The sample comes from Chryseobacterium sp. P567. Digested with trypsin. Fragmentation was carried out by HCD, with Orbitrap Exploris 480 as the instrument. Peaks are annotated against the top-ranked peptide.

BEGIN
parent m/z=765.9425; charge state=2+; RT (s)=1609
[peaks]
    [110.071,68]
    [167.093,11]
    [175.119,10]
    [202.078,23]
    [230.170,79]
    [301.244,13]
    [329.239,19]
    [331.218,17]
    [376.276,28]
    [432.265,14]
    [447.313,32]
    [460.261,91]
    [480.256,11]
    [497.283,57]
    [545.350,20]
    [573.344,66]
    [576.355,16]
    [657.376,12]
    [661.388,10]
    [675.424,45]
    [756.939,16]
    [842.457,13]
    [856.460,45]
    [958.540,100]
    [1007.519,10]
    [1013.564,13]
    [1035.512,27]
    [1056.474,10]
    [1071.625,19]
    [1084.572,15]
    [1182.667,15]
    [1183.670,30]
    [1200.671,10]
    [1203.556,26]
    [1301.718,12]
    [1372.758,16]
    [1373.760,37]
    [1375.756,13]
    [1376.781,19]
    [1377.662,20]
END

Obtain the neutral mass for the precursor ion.
1529.870 Da, the result of (m/z minus 1.00728) times 2.

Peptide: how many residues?
Peptide length = 10 residues.

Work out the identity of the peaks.
230.170 [cleaved tag], 331.218 [b1], 376.276 [y1], 432.265 [a2], 447.313 [y2], 460.261 [b2], 545.350 [a3], 573.344 [b3], 576.355 [y3], 675.424 [y4], 756.939 [p-18^2], 856.460 [b6], 958.540 [y7], 1071.625 [y8], 1084.572 [b8], 1182.667 [y9-18], 1200.671 [y9]

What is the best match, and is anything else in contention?
1. [TMT6plex]-TELPADVEAK[TMT6plex] (confidence 99%)

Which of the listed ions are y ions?
y1, y2, y3, y4, y7, y8 and y9.